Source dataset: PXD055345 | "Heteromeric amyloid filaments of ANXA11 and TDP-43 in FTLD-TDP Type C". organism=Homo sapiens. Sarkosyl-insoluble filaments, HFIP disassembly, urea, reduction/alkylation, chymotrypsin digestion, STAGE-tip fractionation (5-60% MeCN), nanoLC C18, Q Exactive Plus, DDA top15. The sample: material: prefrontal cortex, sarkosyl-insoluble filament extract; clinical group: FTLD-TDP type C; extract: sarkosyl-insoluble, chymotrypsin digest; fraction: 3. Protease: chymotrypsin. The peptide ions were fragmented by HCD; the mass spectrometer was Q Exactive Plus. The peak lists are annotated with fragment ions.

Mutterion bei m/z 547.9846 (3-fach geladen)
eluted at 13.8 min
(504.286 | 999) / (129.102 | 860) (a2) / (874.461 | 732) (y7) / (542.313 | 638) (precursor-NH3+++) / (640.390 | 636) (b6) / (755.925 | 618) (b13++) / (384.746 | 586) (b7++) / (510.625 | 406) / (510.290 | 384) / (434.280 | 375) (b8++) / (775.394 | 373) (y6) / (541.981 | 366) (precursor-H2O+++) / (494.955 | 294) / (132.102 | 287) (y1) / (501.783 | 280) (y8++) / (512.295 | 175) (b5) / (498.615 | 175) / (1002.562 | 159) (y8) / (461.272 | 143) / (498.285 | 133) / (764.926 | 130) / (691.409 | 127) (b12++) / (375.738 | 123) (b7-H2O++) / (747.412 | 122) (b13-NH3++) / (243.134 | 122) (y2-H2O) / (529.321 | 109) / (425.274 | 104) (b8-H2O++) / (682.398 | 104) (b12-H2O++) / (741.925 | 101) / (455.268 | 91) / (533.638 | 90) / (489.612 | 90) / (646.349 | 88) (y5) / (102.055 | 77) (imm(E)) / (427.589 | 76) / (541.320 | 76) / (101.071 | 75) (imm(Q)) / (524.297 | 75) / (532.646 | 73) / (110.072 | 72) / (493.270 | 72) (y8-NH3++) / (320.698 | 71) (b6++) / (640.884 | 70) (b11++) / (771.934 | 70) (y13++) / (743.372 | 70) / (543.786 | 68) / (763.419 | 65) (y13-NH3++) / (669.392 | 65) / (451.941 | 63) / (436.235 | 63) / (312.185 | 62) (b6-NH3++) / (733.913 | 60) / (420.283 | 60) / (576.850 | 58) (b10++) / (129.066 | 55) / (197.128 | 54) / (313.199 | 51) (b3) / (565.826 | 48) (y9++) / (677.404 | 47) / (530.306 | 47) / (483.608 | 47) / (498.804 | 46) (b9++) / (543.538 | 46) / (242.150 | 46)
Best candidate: VGRAQKKVERQTEL (confidence 99%)
Mods: none
Formula: C69H124N24O22
Matched intensity: 64%
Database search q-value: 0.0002
Measured neutral mass: 1640.932 Da
Residues whose order the peaks leave open: G2-R3, A4-Q5